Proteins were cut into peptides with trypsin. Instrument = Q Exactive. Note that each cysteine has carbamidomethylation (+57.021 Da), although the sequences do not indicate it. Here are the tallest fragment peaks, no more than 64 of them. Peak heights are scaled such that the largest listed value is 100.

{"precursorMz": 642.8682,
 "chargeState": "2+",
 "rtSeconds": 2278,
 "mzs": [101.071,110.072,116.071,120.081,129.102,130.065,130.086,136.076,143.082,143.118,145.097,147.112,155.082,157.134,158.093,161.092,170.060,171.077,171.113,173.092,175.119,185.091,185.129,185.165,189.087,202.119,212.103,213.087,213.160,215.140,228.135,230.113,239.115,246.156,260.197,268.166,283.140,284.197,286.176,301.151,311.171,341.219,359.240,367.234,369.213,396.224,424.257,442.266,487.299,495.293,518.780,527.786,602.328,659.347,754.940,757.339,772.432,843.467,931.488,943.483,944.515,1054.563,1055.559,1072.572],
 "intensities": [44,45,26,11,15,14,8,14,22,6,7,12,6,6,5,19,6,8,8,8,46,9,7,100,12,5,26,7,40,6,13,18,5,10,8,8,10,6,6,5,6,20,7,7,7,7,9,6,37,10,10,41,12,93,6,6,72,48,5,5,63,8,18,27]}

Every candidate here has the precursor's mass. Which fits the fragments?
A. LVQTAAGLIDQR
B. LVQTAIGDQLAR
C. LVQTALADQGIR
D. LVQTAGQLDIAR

B, LVQTAIGDQLAR. Ion types: b and y; matched: 8 for A, 13 for B, 9 for C and 10 for D.

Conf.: 0.99
Interpreted peaks:
mz,ion
185.165,a2+
659.347,y6+
772.432,y7+
944.515,y9+
843.467,y8+
175.119,y1+
101.071,imm Q
527.786,y10-H2O++
213.160,b2+
487.299,y4+
1072.572,y10+
212.103,internal QT-H2O
341.219,b3+
230.113,internal QT
228.135,internal VQ
602.328,y5+
283.140,internal QTA-H2O
495.293,b5-H2O+
246.156,y2+
424.257,b4-H2O+
173.092,internal TA
1054.563,y10-H2O+
171.113,internal IG
268.166,internal TAI-H2O
145.097,internal TA-CO
185.129,internal AI
359.240,y3+
143.118,internal IG-CO
442.266,b4+
157.134,internal AI-CO
286.176,internal TAI
155.082,internal TA-H2O
158.093,y1-NH3+
301.151,internal QTA
202.119,internal QT-CO